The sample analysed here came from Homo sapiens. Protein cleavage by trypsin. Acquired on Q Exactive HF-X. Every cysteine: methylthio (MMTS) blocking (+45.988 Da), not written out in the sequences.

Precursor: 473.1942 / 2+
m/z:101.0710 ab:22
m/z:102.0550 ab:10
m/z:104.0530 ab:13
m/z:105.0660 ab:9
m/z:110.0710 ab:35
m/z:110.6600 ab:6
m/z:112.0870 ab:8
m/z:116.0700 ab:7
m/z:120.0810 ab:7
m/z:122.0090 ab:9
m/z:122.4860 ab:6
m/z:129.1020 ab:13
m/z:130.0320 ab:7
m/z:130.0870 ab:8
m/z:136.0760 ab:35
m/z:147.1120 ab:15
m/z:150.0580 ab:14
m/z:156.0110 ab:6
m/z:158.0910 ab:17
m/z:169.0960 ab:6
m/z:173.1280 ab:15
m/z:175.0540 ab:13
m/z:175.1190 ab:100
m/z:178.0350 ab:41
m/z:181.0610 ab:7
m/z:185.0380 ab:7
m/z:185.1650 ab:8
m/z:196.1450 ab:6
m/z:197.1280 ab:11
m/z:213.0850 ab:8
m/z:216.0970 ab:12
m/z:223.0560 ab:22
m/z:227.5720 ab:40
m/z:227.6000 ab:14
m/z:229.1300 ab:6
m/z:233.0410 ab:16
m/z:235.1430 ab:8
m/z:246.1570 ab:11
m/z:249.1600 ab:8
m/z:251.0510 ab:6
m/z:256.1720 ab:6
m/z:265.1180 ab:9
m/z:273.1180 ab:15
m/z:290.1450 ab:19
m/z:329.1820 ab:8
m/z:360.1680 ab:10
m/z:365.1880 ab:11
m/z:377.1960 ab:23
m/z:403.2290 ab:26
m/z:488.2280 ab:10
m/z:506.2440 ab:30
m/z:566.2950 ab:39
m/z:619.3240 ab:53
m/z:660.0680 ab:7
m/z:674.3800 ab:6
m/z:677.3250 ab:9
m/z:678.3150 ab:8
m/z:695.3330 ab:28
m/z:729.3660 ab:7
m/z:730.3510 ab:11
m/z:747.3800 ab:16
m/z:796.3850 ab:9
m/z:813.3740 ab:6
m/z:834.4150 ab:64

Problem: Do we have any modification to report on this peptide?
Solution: No, none.

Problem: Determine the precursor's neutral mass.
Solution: The m/z less the proton mass (1.00728), all multiplied by 2, is 944.374 Da.

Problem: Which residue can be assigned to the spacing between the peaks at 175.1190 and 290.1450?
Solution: The peaks are 115.0260 apart, matching aspartate (D) with residue mass 115.0269.

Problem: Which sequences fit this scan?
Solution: CTEYLDR
Posterior probability: 99%

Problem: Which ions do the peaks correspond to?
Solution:
102.0550: imm(E)
112.0870: imm(R-NH3)
122.0090: a1
136.0760: imm(Y)
158.0910: y1-NH3
175.1190: y1
223.0560: a2
233.0410: b2-H2O
251.0510: b2
273.1180: y2-NH3
290.1450: y2
403.2290: y3
566.2950: y4
677.3250: y5-H2O
678.3150: y5-NH3
695.3330: y5
796.3850: y6

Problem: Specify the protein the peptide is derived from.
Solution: Vacuolar protein sorting-associated protein 4B (VPS4B, O75351), residues 62 to 68.